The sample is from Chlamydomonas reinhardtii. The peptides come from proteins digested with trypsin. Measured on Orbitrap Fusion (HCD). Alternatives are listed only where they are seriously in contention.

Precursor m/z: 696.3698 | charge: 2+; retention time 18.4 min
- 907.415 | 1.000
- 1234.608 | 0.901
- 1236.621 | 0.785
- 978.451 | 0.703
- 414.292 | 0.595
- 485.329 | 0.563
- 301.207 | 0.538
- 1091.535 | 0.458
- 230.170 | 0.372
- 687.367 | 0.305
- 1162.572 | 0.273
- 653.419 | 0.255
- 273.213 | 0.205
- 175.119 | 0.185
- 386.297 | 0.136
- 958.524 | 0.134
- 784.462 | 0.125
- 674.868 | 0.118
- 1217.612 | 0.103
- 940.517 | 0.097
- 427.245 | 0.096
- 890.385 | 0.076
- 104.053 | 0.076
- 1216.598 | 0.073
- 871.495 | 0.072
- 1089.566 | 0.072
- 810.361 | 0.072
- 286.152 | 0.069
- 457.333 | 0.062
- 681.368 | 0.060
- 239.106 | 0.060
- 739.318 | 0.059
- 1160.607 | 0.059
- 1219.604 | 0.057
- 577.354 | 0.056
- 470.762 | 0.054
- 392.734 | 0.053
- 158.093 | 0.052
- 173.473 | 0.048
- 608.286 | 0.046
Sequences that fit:
1) [+229.1629]-AIAPAMSSMAGR, probability 0.99
Calculated monoisotopic mass: 1390.7264 Da; Error: -1.0 ppm; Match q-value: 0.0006; Specificity: one end was not made by the enzyme; Order taken from the database: none
Ions assigned: 907.415: y9, 978.451: y10, 414.292: b2, 485.329: b3, 301.207: b1, 1091.535: y11, 230.170: whole tag, 687.367: parent-H2O^2, 653.419: b5, 273.213: a1, 175.119: y1, 386.297: a2, 958.524: b8, 784.462: b6, 940.517: b8-H2O, 890.385: y9-NH3, 104.053: imm(M), 871.495: b7, 1089.566: b9, 810.361: y8, 286.152: y3-NH3, 457.333: a3, 739.318: y7, 1160.607: b10, 158.093: y1-NH3, 608.286: y6